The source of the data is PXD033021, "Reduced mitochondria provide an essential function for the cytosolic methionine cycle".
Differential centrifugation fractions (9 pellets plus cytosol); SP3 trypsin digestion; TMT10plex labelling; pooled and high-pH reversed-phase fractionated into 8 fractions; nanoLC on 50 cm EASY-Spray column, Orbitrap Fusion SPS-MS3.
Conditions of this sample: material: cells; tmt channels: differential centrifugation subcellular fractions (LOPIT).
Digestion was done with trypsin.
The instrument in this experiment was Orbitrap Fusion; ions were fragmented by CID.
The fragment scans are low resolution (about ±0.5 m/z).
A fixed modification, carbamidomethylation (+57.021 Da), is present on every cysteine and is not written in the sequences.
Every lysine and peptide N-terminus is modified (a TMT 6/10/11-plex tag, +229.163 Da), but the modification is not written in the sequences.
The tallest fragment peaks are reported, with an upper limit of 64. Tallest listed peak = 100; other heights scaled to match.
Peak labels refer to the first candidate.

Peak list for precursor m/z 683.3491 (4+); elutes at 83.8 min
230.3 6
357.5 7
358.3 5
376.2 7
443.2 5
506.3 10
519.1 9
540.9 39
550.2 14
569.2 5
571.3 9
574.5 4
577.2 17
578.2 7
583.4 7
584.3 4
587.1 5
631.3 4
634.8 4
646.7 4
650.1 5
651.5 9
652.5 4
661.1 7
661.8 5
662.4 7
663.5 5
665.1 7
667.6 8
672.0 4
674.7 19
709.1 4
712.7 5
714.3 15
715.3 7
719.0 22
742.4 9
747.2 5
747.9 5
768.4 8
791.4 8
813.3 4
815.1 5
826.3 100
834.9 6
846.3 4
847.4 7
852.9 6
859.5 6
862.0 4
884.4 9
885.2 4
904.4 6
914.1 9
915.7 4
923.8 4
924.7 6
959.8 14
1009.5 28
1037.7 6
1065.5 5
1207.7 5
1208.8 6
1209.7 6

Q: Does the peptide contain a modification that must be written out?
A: No, none to report.

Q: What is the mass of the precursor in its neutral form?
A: It is 2729.367 Da, since (m/z − 1.00728) × 4 gives that value.

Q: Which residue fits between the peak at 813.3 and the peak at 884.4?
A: The difference is 71.1, which corresponds to alanine (A), residue mass 71.0.

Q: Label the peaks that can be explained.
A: y(4) = 506.3 | y(5) +A = 577.2 | y(6) +H = 714.3 | y(7) +V = 813.3 | y(8) +A = 884.4 | y(10)++ +PV = 540.9 | y(14)++ = 914.1 | b(5) = 791.4 | b(6) +L = 904.4 | b(10)++ = 826.3 | b(13)++ +PVA = 959.8 | b(14)++ +V = 1009.5 | b(15)+++ +H = 719.0 | b(16)+++ +A = 742.4 | y(5) M+1 = 578.2 | y(6) M+1 = 715.3 | y(8) M+1 = 885.2

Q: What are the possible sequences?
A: AGCCLLCNKDPVAVHAAMER
ID confidence: near certain